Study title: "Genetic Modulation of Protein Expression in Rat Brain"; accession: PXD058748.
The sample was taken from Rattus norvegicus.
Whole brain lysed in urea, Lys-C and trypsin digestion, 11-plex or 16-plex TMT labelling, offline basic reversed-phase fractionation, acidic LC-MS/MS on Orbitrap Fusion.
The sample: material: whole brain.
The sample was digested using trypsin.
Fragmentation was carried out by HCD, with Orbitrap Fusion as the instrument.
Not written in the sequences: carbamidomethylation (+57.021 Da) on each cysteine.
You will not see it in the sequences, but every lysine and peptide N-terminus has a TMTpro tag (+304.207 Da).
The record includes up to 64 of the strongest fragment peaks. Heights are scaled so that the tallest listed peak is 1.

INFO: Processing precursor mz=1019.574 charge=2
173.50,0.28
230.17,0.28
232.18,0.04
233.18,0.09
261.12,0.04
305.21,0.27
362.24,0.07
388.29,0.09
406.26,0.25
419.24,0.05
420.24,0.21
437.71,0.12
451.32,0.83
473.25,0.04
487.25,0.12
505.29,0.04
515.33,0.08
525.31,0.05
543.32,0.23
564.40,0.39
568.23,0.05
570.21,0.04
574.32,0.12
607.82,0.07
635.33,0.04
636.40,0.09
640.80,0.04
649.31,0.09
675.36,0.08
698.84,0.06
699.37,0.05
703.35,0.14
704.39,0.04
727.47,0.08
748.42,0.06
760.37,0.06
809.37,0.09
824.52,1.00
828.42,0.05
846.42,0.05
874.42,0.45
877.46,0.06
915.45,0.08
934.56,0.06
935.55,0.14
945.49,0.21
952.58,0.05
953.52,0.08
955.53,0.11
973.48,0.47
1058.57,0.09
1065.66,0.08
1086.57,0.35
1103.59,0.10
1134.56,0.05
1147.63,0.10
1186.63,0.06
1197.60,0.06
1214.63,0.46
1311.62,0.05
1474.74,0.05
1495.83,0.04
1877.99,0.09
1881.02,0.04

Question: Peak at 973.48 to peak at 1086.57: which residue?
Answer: A gap of 113.09 fits leucine or isoleucine (L/I), residue mass 113.08.

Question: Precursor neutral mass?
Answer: The expression (m/z − 1.00728) × 2 evaluates to 2037.133 Da.

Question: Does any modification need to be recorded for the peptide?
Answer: Negative.

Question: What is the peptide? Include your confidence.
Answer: THCGNVLQPYLK - near certain

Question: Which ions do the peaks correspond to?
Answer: {"internal PY": 261.12, "intact tag": 305.21, "b1": 406.26, "y1": 451.32, "b6 2+": 487.25, "a2": 515.33, "b2-H2O": 525.31, "b2": 543.32, "y2": 564.40, "b8 2+": 607.82, "a3": 675.36, "b3": 703.35, "y3": 727.47, "y10 2+": 748.42, "b4": 760.37, "y4": 824.52, "a5": 846.42, "b5": 874.42, "y5-NH3": 935.55, "a6": 945.49, "y5": 952.58, "b6": 973.48, "a7": 1058.57, "y6": 1065.66, "b7": 1086.57, "a8": 1186.63, "b8-NH3": 1197.60, "b8": 1214.63, "b10": 1474.74, "y10": 1495.83}

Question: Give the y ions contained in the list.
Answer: y1, y2, y3, y4, y5, y6 and y10.

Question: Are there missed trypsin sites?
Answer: No site was missed.

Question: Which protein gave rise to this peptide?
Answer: Phytanoyl-CoA hydroxylase-interacting protein (Phyhip, Q568Z9), residues 154 to 165.